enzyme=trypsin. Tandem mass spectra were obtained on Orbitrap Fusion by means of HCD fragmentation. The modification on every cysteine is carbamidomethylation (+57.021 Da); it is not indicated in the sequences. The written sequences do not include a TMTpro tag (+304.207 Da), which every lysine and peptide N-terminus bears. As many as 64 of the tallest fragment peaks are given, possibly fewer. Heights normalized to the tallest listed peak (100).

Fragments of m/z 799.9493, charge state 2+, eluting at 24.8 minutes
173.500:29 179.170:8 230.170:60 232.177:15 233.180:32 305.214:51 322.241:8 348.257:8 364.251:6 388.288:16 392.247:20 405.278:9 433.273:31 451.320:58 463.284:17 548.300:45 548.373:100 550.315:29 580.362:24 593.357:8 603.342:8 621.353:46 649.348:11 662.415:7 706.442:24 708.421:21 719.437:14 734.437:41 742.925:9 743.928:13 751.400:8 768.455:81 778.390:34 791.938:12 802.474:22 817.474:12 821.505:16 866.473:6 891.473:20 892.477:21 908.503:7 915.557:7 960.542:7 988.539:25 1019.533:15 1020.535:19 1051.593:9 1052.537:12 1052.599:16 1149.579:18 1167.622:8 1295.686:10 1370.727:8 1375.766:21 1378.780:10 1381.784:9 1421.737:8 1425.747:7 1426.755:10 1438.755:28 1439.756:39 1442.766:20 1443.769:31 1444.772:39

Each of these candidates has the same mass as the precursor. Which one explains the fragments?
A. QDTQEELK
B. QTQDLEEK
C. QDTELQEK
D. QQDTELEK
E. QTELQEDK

QDTELQEK, labeled C.

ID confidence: 99%
Peaks accounted for:
- y1, 451.320
- y2, 580.362
- y3, 708.421
- y4, 821.505
- y6, 1051.593
- b1, 433.273
- b2, 548.300
- b3, 649.348
- b4, 778.390
- b5, 891.473
- b6, 1019.533
- a1, 405.278
- a3, 621.353
- intact tag, 305.214
- b5 M+1, 892.477
- b6 M+1, 1020.535